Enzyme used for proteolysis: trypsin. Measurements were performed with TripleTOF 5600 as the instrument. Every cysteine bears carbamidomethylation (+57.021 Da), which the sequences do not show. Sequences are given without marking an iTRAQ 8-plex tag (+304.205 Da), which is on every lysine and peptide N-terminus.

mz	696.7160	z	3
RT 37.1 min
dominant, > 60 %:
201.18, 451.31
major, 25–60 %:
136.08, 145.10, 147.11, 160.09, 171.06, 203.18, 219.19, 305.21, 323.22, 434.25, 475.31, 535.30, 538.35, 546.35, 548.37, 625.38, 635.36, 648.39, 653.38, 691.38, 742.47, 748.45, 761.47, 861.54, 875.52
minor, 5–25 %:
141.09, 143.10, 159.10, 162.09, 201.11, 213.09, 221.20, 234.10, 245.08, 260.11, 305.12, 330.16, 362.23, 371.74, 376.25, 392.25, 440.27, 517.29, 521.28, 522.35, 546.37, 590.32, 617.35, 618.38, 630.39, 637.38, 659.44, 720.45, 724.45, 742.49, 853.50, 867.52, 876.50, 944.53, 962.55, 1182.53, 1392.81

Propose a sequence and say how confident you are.
SVSGLLMAGDEVSSK (confidence 99%)

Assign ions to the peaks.
y1+ (451.31), y2+ (538.35), y3+ (625.38), y4+ (724.45), y5+ (853.50), b1+ (392.25), b4+ (635.36), b5+ (748.45), b6+ (861.54), b4-H2O+ (617.35), a5+ (720.45), MAG internal (260.11), tag ion (305.21)

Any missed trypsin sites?
Count: 0.

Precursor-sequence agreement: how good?
Calc. m/z 696.7204, error -6.3 ppm.

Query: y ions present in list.
y1, y2, y3, y4 and y5.

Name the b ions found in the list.
b1, b4, b5 and b6.